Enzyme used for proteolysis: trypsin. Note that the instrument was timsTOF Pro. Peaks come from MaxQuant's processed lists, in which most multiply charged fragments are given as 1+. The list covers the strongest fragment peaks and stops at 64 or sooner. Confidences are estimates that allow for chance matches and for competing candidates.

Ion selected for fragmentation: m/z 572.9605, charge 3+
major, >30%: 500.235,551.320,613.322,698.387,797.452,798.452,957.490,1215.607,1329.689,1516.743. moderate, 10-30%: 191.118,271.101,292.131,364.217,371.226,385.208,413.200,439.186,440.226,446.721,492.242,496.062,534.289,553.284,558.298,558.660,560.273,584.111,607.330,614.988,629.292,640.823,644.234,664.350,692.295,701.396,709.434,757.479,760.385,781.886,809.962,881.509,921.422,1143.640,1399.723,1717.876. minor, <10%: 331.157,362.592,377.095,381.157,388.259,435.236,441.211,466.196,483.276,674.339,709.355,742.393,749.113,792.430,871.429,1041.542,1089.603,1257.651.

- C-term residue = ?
  It is lysine (K).

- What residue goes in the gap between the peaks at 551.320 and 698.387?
  The spacing of 147.067 matches phenylalanine (F), whose residue mass is 147.068.

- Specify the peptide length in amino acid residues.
  A total of 14 residues.

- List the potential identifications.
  {"LSPTDVFC(cam)VFYQLK": 0.99}

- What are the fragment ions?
  y5+ = 698.387, y4+ = 551.320, b6+ = 613.322, y7+ = 957.490, y6+ = 797.452, y12+ = 1516.743, internal PTDVF = 560.273, y4-NH3+ = 534.289, y3-NH3+ = 371.226, b7+ = 760.385, y3+ = 388.259

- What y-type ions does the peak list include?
  y3, y4, y5, y6, y7 and y12.

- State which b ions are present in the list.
  b6 and b7.

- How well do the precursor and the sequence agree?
  Computed m/z 572.9604, giving +0.2 ppm error.

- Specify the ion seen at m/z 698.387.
  m/z: 698.387 | Ion: y5+ | Description: the last 5 residues (FYQLK), charge 1+